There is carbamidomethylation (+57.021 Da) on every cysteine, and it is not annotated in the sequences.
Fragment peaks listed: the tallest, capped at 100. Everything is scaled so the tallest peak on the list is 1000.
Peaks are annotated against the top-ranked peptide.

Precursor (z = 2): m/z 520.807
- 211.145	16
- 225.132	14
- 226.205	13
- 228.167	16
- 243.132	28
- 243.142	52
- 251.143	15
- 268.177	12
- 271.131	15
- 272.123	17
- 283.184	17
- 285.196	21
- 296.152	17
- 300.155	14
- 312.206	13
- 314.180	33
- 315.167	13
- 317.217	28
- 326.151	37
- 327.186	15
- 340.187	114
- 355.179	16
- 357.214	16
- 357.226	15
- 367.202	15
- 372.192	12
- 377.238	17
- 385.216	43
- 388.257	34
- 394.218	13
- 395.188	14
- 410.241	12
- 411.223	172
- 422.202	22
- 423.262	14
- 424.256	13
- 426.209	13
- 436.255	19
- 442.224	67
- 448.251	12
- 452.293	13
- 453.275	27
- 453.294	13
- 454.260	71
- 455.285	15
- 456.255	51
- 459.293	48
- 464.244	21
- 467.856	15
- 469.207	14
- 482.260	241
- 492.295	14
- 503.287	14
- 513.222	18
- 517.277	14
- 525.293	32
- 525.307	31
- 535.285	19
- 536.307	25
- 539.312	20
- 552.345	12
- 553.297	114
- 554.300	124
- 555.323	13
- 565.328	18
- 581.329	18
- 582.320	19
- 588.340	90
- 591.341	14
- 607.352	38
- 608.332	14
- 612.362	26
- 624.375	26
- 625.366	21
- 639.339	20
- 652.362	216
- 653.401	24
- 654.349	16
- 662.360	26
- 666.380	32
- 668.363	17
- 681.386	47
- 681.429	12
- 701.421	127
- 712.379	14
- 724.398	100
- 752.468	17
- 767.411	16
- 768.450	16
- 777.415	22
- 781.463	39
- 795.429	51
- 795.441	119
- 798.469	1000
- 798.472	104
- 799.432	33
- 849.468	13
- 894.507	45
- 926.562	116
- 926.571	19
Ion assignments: y(3) +AVK (317.217) | y(4) +A (388.257) | y(5) +A (459.293) | y(6) +E (588.340) | y(7) +L (701.421) | y(8) +P (798.472) | y(9) +K (926.571) | y(10)++ +G (492.295) | b(3) +GGK (243.142) | b(5) +PL (453.275) | b(6) +E (582.320) | b(7)++ +A (327.186) | b(8) +A (724.398) | b(9) +A (795.441) | b(10) +V (894.507) | b(3)-H2O (225.132) | b(5)-NH3 (436.255) | b(9)-H2O (777.415)
Best hit: GGKPLEAAAVK
Conf.: firm
Molecular formula: C46H81N13O14; Explained intensity: 20%; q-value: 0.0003; Protein: Phosphoglucosamine mutase (glmM, B8GXK7); Position in protein: 385-395; Taxon: Caulobacter vibrioides

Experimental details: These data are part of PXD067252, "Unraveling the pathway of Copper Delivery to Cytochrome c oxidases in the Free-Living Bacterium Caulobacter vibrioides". Source species: Caulobacter vibrioides NA1000. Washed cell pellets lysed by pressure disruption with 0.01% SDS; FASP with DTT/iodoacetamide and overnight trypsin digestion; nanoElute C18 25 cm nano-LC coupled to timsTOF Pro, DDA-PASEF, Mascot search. Recorded for this sample: strain: NA1000; material: whole cells. The protease here was trypsin. MS/MS acquired on timsTOF Pro.